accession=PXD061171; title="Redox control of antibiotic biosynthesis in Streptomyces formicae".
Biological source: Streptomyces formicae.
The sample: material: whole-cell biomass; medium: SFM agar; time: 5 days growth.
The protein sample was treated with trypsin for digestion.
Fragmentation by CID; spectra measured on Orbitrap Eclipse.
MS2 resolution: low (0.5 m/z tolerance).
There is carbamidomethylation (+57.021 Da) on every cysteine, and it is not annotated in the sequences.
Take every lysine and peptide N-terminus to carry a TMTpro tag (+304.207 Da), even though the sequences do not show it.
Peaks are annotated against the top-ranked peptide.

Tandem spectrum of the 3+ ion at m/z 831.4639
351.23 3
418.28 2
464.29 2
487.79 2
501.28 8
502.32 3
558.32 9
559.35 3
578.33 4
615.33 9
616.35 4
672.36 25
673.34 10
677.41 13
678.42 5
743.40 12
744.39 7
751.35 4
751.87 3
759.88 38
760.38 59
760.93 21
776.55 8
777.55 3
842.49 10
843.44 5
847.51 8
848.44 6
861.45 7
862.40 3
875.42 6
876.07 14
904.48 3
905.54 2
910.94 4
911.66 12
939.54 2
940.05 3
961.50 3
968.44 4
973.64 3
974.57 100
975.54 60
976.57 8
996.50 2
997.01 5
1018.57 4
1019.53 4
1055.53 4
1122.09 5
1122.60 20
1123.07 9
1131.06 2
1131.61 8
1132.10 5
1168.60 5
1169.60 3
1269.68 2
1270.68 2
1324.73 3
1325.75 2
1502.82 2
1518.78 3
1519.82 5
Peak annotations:
- y5, 501.28
- y6, 558.32
- y7, 615.33
- y8, 672.36
- y9, 743.40
- y10, 842.49
- y12, 1055.53
- y17, 1518.78
- y17++, 760.38
- b1, 418.28
- b6, 861.45
- b7, 974.57
- b13++, 776.55
- b17++, 939.54
- b19++, 996.50
- b22++, 1131.61
- b22-H2O++, 1122.09
- y5 isotope, 502.32
- y6 isotope, 559.35
- y7 isotope, 616.35
- y8 isotope, 673.34
- y9 isotope, 744.39
- b6 isotope, 862.40
- b7 isotope, 975.54
Leading candidate: IADEAGLPPGVLNVVAGGGPTAGR
Assignment confidence: 99%
Not ruled out: n/a
PTMs: only the fixed ones | Chemical formula: C103[13C]7H183N29[15N]2O34 | Monoisotopic mass: 2491.3719 Da | Mass error: -0.8 ppm | Matched intensity: 59% | Bonds covered: 12 of 23 | Source protein: Aldehyde dehydrogenase (KY5_2591, A0A291Q7D2)